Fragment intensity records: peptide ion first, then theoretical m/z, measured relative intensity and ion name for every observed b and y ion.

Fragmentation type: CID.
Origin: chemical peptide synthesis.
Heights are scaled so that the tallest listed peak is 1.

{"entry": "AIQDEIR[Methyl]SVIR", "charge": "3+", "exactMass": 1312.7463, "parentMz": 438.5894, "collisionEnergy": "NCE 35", "moz": [565.320, 501.291, 185.128, 420.732, 557.257, 379.256, 313.187, 288.203, 322.714, 474.303, 513.783, 621.862], "abundance": [1.000, 0.320, 0.140, 0.110, 0.110, 0.070, 0.040, 0.020, 0.020, 0.020, 0.020, 0.010], "label": ["y9^2", "y8^2", "b2", "b7^2", "b5", "y6^2", "b3", "y2", "y5^2", "y4", "b9^2", "y10^2"]}

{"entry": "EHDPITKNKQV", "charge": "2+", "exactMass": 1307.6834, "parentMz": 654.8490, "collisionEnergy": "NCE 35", "moz": [927.562, 596.309, 382.136, 590.328, 267.109, 1042.589, 717.425, 1063.553, 532.280, 616.378, 246.145, 488.283, 521.798], "abundance": [1.000, 0.621, 0.448, 0.241, 0.207, 0.207, 0.172, 0.172, 0.103, 0.103, 0.069, 0.069, 0.069], "label": ["y8", "b10^2", "b3", "y10^2", "b2", "y9", "y6", "b9", "b9^2", "y5", "y2", "y4", "y9^2"]}

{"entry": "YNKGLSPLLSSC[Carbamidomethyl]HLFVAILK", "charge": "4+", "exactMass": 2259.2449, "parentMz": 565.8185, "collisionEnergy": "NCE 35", "moz": [533.309, 694.392, 637.850, 799.460, 663.346, 493.787, 463.230, 594.334, 750.934, 437.245, 661.720, 380.703, 873.483, 699.734, 537.303, 550.818, 606.319, 629.998, 332.177, 500.958, 543.386, 576.314, 373.281, 667.692, 690.455, 278.114, 425.569, 470.803, 524.273, 729.364, 760.399, 803.539, 367.548, 406.208, 444.318, 486.578], "abundance": [1.000, 0.860, 0.490, 0.230, 0.220, 0.210, 0.160, 0.160, 0.160, 0.140, 0.110, 0.090, 0.090, 0.080, 0.070, 0.070, 0.060, 0.050, 0.040, 0.040, 0.040, 0.040, 0.030, 0.030, 0.030, 0.020, 0.020, 0.020, 0.020, 0.020, 0.020, 0.020, 0.010, 0.010, 0.010, 0.010], "label": ["y14^3", "y12^2", "y11^2", "y14^2", "b6", "b9^2", "b4", "y10^2", "y13^2", "b8^2", "y18^3", "b7^2", "b8", "y19^3", "b10^2", "y9^2", "b16^3", "b17^3", "b6^2", "y13^3", "y5", "b5", "y3", "b18^3", "y6", "b2", "y11^3", "y8^2", "b14^3", "b13^2", "b7", "y7", "y9^3", "b3", "y4", "b13^3"]}

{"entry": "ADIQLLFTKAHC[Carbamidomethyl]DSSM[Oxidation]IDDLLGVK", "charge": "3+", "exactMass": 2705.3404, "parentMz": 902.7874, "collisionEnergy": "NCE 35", "moz": [1083.532, 1026.990, 1140.074, 803.366, 872.509, 953.456, 838.885, 1193.608, 1089.496, 1280.625, 644.398, 1204.103, 759.425, 844.409, 1031.982, 757.377, 1101.630, 1106.576, 1238.689, 529.371, 541.298, 654.382, 619.848, 801.451, 1019.544, 1030.593, 734.837, 699.864, 1202.580, 1260.646, 1308.635, 300.155, 917.927, 1231.091, 1468.666, 303.203, 416.287, 428.214, 551.319, 597.308, 974.469, 1318.159, 1398.720, 436.758, 510.276, 1605.725, 322.703], "abundance": [1.000, 0.877, 0.857, 0.510, 0.449, 0.367, 0.326, 0.306, 0.286, 0.286, 0.265, 0.265, 0.245, 0.245, 0.245, 0.224, 0.224, 0.204, 0.204, 0.184, 0.163, 0.163, 0.143, 0.143, 0.143, 0.143, 0.122, 0.102, 0.102, 0.102, 0.102, 0.082, 0.082, 0.082, 0.082, 0.061, 0.061, 0.061, 0.061, 0.061, 0.061, 0.061, 0.061, 0.041, 0.041, 0.041, 0.020], "label": ["y19^2", "y18^2", "y20^2", "y14^2", "y8", "y17^2", "y15^2", "y11", "b19^2", "b23^2", "y6", "y21^2", "y7", "b15^2", "b18^2", "b13^2", "b10", "y10", "b11", "y5", "b5", "b6", "b11^2", "b7", "y9", "b9", "y13^2", "b12^2", "b21^2", "y22^2", "y12", "b3", "b16^2", "b22^2", "y13", "y3", "y4", "b4", "b10^2", "y11^2", "b17^2", "y23^2", "b12", "y8^2", "y9^2", "y14", "y6^2"]}